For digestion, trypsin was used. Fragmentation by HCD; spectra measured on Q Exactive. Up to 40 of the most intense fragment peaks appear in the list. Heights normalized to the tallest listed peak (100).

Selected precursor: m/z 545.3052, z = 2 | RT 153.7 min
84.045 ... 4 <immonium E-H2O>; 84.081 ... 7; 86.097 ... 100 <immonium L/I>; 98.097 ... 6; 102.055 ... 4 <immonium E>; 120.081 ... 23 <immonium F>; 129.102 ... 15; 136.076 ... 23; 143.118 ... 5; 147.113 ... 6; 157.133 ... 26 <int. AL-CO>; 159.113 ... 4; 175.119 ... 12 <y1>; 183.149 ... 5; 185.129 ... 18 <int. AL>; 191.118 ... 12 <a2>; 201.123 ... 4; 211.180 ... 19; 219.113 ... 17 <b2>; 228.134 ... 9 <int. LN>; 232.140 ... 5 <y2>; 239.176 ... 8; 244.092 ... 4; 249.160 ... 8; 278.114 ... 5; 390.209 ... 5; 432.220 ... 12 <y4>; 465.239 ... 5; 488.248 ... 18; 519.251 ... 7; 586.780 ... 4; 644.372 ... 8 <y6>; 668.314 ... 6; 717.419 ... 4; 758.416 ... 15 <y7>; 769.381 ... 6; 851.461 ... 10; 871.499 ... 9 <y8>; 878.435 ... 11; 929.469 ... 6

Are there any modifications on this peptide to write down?
No, there is none to report.

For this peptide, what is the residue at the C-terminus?
Arginine, symbol R.

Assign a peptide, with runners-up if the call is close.
FALNVLAEGR
Certainty: confident, 99%
Competing matches: none